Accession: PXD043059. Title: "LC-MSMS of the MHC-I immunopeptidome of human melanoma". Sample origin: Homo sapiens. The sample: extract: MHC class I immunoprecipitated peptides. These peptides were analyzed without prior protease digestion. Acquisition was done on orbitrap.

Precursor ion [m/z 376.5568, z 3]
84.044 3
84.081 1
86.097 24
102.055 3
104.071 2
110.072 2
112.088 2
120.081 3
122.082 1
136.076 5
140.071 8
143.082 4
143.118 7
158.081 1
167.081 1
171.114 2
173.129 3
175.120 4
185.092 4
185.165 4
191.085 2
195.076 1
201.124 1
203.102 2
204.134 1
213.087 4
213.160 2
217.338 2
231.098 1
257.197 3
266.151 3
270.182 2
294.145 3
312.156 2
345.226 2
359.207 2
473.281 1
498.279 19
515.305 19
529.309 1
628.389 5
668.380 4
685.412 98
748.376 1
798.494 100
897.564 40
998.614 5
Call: ETVLGIPRSR
Match confidence: 99%
Other candidates: -
Modifications: none
Calculated monoisotopic mass: 1126.6459 Da
Bonds covered: 7 of 9
Source protein: TRPM8 channel-associated factor 1 (TCAF1, Q9Y4C2)
Protein's organism: Homo sapiens
Observed mass: 1126.649 Da
Stretches of unproven order: P7-S9
Peak labels: y(7) = 798.494; y(6) = 685.412; y(8) = 897.564; imm. L/I = 86.097; y(4) = 515.305; y(4)-NH3 = 498.279; LG-CO internal = 143.118; y(9) = 998.614; y(5) = 628.389; y(1) = 175.120; y(6)-NH3 = 668.380; VL-CO internal = 185.165; b(2)-H2O = 213.087; TV-CO internal = 173.129; a(1) = 102.055; imm. E-H2O = 84.044; imm. R-NH3 = 112.088; a(2) = 203.102; VLG internal = 270.182; LG internal = 171.114; VL internal = 213.160; b(3)-H2O = 312.156; TV internal = 201.124; b(2) = 231.098